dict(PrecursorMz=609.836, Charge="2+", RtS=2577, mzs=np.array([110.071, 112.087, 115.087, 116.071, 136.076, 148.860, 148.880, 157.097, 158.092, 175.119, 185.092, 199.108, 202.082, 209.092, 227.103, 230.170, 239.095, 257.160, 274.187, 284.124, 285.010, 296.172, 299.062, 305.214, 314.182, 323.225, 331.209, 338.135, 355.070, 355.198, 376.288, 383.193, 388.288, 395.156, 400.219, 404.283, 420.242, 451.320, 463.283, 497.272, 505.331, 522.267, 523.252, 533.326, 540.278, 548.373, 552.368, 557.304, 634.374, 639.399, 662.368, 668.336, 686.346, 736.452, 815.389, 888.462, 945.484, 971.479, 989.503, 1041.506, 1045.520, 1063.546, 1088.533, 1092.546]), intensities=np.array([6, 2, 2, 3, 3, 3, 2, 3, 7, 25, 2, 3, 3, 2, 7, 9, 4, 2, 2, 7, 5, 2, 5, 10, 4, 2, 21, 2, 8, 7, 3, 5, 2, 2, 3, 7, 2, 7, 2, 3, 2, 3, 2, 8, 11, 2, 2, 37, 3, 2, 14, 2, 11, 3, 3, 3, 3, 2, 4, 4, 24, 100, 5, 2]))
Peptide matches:
1. [TMTpro]-VEEPEGVR: 99%
Theoretical neutral mass: 1217.6577 Da | Intensity explained: 43% | Cleavages seen: 6 of 7 | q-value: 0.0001 | From protein: Zinc finger CCHC domain-containing protein 3 (Zcchc3, Q8BPK2) | Taxon: Mus musculus | Residues the ladder does not order: P4-E5
Labelled peaks: Imm-R-NH3 at 112.087 | y1-NH3 at 158.092 | y1 at 175.119 | y2-NH3 at 257.160 | y2 at 274.187 | internal PEG at 284.124 | intact tag at 305.214 | y3-NH3 at 314.182 | y3 at 331.209 | a1 at 376.288 | internal PEGV at 383.193 | b1 at 404.283 | a2 at 505.331 | b2 at 533.326 | y5-NH3 at 540.278 | y5 at 557.304 | a3 at 634.374 | b3 at 662.368 | y6-H2O at 668.336 | y6 at 686.346 | y7 at 815.389 | b5 at 888.462 | b6 at 945.484

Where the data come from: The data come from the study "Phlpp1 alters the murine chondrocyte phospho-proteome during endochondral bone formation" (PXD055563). The sample derives from Mus musculus. Experimental condition: material: chondrocytes; extract: total protein (unenriched); fraction: 08. Enzyme used for proteolysis: trypsin. Data were collected on Orbitrap Fusion Lumos.